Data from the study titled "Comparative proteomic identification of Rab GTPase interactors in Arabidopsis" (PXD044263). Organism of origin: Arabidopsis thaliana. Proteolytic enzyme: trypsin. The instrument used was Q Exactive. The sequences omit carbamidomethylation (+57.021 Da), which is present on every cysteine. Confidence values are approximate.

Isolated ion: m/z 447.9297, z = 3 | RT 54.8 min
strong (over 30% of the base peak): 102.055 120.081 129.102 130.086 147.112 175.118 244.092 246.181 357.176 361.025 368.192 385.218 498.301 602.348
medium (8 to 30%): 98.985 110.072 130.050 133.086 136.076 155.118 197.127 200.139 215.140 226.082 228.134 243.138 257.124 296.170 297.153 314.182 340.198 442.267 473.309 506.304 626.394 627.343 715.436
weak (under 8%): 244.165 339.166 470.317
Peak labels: {"102.055": "imm E", "129.102": "y1-H2O", "130.086": "y1-NH3", "147.112": "y1", "246.181": "y2", "257.124": "internal NAA", "296.170": "b3-H2O", "297.153": "b3-NH3", "314.182": "b3", "339.166": "internal LEN-H2O", "357.176": "internal LEN", "368.192": "b4-NH3", "385.218": "b4", "473.309": "y4", "498.301": "b5", "602.348": "y5", "627.343": "b6", "715.436": "y6"}
Peptide candidates:
1. KNAALELENIVK (0.99)
Elemental formula: C59H104N16O19 | Error: +0.7 ppm | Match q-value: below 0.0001 | Measured neutral mass: 1340.767 Da